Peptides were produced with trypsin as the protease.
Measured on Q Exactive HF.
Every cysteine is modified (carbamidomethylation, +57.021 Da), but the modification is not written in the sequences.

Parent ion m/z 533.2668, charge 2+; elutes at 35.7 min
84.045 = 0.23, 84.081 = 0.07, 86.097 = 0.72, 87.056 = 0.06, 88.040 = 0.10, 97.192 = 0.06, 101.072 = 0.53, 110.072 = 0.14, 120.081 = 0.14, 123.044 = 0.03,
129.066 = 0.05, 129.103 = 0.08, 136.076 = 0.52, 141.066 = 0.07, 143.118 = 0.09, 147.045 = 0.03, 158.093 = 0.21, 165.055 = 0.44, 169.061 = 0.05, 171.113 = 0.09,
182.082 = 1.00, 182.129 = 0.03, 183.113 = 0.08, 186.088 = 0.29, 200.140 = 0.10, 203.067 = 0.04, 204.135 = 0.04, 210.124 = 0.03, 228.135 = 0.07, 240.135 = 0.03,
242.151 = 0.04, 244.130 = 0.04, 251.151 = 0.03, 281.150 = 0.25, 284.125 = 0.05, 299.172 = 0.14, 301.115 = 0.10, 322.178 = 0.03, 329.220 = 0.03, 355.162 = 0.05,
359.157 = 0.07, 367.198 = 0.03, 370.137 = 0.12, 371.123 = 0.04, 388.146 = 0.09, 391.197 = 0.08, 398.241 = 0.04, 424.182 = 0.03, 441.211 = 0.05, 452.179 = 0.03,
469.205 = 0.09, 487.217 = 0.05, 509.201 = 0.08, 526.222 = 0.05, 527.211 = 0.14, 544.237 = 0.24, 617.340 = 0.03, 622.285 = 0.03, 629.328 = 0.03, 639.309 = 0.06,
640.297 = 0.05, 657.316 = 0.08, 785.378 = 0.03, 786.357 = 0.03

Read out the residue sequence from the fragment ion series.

A precursor at m/z 533.2668 with charge 2+ means a neutral mass of 1064.519 Da.

b ions read from the N-terminal end; the starting point is a proton (1.007):
b2 186.088: +185.081 = a gap that could be A + N, or G + Q
b3 301.115: +115.027 = D
b4 388.146: +87.031 = S
b5 487.217: +99.071 = V
b6 544.237: +57.020 = G
b7 657.316: +113.079 = L/I
b8 785.378: +128.062 = Q
(MH+ - H2O) less the final b ion: 262.14 = a gap that could be V + Y

So far the sequence reads <185.081>DSVGLQ<262.14>, with masses in place of the unread parts. Any L could be I.

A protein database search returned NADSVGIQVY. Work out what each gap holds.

NA accounts for the 185.081 gap (calc. 185.080).
VY accounts for the 262.14 gap (calc. 262.132).
Total: 1064.514 Da calculated, 1064.519 Da from the precursor.

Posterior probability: 99%
Peak labels: imm Q-NH3 (84.045) | imm L/I (86.097) | a(1) (87.056) | imm D (88.040) | imm Q (101.072) | imm Y (136.076) | int GI-CO (143.118) | a(2) (158.093) | b(2)-NH3 (169.061) | int GI (171.113) | y(1) (182.082) | b(2) (186.088) | int QV-CO (200.140) | int DS (203.067) | int QV (228.135) | int IQ (242.151) | int SVG (244.130) | y(2) (281.150) | int GIQ (299.172) | b(3) (301.115) | int DSVG (359.157) | b(4)-H2O (370.137) | b(4)-NH3 (371.123) | b(4) (388.146) | y(3)-H2O (391.197) | int VGIQ (398.241) | b(5)-H2O (469.205) | b(5) (487.217) | b(6)-H2O (526.222) | b(6)-NH3 (527.211) | b(6) (544.237) | a(7) (629.328) | b(7)-H2O (639.309) | b(7)-NH3 (640.297) | b(7) (657.316) | b(8) (785.378)